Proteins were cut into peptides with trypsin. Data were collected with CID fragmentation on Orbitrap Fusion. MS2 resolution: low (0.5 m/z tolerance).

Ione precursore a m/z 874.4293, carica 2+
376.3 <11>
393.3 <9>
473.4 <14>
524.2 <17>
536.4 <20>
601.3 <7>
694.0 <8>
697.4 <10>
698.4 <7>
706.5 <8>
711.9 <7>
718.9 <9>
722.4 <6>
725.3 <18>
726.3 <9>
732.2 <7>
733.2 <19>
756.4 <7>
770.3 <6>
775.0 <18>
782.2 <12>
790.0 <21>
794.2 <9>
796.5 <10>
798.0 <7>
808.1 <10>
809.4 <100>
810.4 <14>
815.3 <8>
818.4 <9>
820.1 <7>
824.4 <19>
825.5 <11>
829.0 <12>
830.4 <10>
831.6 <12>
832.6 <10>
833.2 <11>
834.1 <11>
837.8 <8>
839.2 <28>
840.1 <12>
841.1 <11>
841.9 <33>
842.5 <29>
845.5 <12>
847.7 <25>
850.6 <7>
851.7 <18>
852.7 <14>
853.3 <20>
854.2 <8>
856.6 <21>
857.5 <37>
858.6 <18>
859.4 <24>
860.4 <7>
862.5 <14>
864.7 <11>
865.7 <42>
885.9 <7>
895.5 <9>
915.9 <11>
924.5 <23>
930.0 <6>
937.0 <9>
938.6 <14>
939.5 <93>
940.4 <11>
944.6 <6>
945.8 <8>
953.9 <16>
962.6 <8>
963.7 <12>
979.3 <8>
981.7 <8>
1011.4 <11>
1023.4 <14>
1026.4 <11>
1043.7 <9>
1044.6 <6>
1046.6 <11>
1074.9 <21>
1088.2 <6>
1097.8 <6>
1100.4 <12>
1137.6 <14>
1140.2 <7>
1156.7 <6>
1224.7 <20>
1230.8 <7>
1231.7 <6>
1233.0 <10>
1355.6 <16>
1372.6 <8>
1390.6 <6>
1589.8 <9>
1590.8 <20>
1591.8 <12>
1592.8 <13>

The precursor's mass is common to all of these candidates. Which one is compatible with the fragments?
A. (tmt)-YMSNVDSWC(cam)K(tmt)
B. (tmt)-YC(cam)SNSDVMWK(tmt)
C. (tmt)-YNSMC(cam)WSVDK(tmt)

A fits best.

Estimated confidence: 0.99
Fragment annotation: [(376.3, "y1"), (393.3, "b1"), (524.2, "b2"), (536.4, "y2"), (697.4, "a4"), (722.4, "y3"), (725.3, "b4"), (726.3, "b4 M+1"), (809.4, "y4"), (810.4, "y4 M+1"), (824.4, "b5"), (825.5, "b5 M+1"), (865.7, "parent-H2O^2"), (924.5, "y5"), (939.5, "b6"), (940.4, "b6 M+1"), (1023.4, "y6"), (1026.4, "b7"), (1137.6, "y7"), (1224.7, "y8"), (1355.6, "y9"), (1372.6, "b9")]